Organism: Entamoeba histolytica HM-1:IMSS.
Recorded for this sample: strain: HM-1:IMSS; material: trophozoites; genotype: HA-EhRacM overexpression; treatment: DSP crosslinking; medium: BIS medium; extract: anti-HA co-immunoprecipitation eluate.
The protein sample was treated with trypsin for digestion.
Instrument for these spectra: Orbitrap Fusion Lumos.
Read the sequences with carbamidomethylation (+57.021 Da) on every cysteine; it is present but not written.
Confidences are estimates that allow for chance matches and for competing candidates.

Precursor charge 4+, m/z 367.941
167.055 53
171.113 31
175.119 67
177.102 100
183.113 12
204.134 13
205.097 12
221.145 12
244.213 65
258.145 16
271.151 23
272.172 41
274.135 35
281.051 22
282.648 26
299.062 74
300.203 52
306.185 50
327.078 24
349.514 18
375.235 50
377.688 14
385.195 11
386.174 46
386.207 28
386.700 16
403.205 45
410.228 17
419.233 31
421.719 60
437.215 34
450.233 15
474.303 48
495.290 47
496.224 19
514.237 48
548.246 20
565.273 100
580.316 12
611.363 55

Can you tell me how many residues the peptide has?
Peptide length = 12 residues.

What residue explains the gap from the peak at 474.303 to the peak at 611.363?
Gap: 137.060 | Match: histidine (H) | Residue mass: 137.059

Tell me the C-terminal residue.
Residue: arginine (R).

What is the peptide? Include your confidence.
RNDQIACHVTVR, 99%

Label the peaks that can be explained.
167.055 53 unassigned
171.113 31 unassigned
175.119 67 y1
177.102 100 unassigned
183.113 12 unassigned
204.134 13 unassigned
205.097 12 unassigned
221.145 12 unassigned
244.213 65 unassigned
258.145 16 unassigned
271.151 23 b2
272.172 41 unassigned
274.135 35 unassigned
281.051 22 unassigned
282.648 26 unassigned
299.062 74 unassigned
300.203 52 unassigned
306.185 50 y5 2+
327.078 24 unassigned
349.514 18 unassigned
375.235 50 y3
377.688 14 y6-NH3 2+
385.195 11 unassigned
386.174 46 unassigned
386.207 28 unassigned
386.700 16 unassigned
403.205 45 unassigned
410.228 17 unassigned
419.233 31 unassigned
421.719 60 y7 2+
437.215 34 unassigned
450.233 15 unassigned
474.303 48 y4
495.290 47 unassigned
496.224 19 b4-H2O
514.237 48 b4
548.246 20 unassigned
565.273 100 unassigned
580.316 12 unassigned
611.363 55 y5

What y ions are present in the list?
y1, y3, y4, y5 and y7.

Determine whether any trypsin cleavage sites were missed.
1; cleavage was missed after R1.

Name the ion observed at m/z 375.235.
Peak at m/z 375.235, assigned y3: the last 3 residues (TVR), charge 1+.